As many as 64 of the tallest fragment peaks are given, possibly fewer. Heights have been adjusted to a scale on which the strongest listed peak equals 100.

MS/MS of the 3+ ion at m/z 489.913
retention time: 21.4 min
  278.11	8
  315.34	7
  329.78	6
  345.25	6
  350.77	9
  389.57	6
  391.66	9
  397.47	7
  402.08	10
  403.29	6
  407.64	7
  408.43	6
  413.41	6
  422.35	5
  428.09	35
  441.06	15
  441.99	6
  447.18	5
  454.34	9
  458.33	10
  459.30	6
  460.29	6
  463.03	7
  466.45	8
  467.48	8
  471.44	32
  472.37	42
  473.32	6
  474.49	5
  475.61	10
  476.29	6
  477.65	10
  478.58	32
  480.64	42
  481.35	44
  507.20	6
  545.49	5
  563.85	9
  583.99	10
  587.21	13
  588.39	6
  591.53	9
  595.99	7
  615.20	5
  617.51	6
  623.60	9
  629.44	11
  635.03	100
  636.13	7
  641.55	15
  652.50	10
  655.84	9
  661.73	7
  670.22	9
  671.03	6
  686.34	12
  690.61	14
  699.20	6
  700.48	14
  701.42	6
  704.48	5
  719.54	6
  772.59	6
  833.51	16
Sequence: GEDREVFKQTMK, 0.99
Elemental formula: C62H102N18O21S | Explained intensity: 31% | Bonds covered: 9 of 11
Ion assignments: 481.35: b8^2+, 472.37: b8-H2O^2+, 428.09: y10^3+, 833.51: b7, 641.55: y10^2+, 587.21: b5, 686.34: b6, 652.50: b11-H2O^2+, 583.99: y9^2+, 458.33: b4, 278.11: y2, 595.99: b10^2+, 507.20: y4, 588.39: b5 iso1, 545.49: b9^2+

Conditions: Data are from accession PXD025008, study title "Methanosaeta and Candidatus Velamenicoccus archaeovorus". Recorded for this sample: run type: fraction series; organism: Methanosaeta and Candidatus Velamenicoccus archaeovorus (enrichment culture); material: cells; medium: methanogenic medium with limonene as carbon source; extract: 10 000 S pellet (10kS cells); fraction: gel slice 01. Protein digestion was performed with trypsin. Spectra from LTQ Orbitrap Velos, fragmentation method CID. Fragments were measured at unit resolution, so match them within 0.5 m/z.